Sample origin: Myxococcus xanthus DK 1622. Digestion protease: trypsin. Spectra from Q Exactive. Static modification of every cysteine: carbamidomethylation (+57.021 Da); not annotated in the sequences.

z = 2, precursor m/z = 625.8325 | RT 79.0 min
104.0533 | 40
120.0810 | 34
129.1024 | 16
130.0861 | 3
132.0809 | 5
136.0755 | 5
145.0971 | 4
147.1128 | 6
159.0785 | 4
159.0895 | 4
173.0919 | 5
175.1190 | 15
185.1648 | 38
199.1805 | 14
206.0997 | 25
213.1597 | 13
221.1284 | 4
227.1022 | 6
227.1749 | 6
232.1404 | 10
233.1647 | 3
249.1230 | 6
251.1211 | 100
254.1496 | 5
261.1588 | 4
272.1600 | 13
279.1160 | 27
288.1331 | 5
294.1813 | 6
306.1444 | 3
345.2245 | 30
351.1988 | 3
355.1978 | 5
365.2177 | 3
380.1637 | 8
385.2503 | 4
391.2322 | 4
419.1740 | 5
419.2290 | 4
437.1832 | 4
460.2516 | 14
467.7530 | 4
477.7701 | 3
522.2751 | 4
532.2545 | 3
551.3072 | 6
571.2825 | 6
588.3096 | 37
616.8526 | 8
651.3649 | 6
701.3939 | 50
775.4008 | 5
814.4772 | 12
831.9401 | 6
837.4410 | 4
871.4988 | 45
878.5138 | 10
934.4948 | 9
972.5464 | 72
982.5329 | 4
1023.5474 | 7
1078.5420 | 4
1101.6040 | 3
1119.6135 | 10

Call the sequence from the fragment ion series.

Taking the precursor at m/z 625.8325 with its charge of 2+, we get a neutral mass of 1249.650 Da.

The y ladder begins at 19.018 (water plus a proton) and is read from the C-terminus:
y1 175.1190: +156.1012 = R
y2 232.1404: +57.0214 = G
y3 345.2245: +113.0841 = L/I
y4 460.2516: +115.0271 = D
y5 588.3096: +128.0580 = Q
y6 701.3939: +113.0843 = L/I
y7 814.4772: +113.0833 = L/I
y8 871.4988: +57.0216 = G
y9 972.5464: +101.0476 = T
y10 1119.6135: +147.0671 = F
How far from the last y ion to MH+? 131.04 = M

The b series goes from the N-terminus, and its starting value is a proton (1.007):
b2 279.1160: +278.1087 = tentatively D + Y, or F + M, order unknown
b3 380.1637: +101.0477 = T
b4 437.1832: +57.0195 = G

Sequence matched: MFTGLIQDLGR (theoretical mass 1249.649 Da). The ladders do not distinguish L from I.

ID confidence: very high, 99%
Peaks accounted for: 104.0533 is imm M, 120.0810 is imm F, 175.1190 is y1, 199.1805 is int. LI-28, 221.1284 is int. FT-28, 227.1749 is int. LI, 232.1404 is y2, 249.1230 is int. FT, 251.1211 is a2, 254.1496 is int. TGL-18, 272.1600 is int. TGL, 279.1160 is b2, 288.1331 is int. FTG-18, 306.1444 is int. FTG, 345.2245 is y3, 351.1988 is y6^2, 380.1637 is b3, 419.1740 is b4-18, 419.2290 is int. FTGL, 437.1832 is b4, 460.2516 is y4, 477.7701 is y9-18^2, 532.2545 is b5-18, 551.3072 is y10-18^2, 571.2825 is y5-17, 588.3096 is y5, 701.3939 is y6, 814.4772 is y7, 871.4988 is y8, 972.5464 is y9, 1101.6040 is y10-18, 1119.6135 is y10